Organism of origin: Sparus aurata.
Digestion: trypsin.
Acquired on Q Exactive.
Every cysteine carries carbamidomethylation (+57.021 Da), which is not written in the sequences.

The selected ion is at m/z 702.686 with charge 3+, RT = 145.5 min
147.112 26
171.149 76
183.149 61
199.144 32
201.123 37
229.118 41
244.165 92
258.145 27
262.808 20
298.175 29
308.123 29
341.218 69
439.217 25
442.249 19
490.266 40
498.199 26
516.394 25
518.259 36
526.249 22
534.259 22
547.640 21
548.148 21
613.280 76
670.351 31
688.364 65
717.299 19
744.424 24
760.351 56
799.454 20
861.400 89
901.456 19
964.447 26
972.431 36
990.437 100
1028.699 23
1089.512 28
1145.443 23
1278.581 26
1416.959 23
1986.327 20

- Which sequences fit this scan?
  VVPLSGYIGMVETFSSYEK - confident

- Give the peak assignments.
  990.44  y8
861.40  y7
171.15  a2
613.28  y5
760.35  y6
518.26  internal PLSGY
972.43  y8-H2O
199.14  b2
298.18  internal PLS
308.12  internal SGY
1089.51  y9
258.15  y2-H2O
147.11  y1
439.22  y3
526.25  y4

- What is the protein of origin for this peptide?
  Si:ch211-93g23.2 (LOC115576828, A0A671Y8Z8), residues 205 to 223.

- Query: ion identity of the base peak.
  What appears at m/z 990.437 is y8, namely the last 8 residues (ETFSSYEK), charge 1+.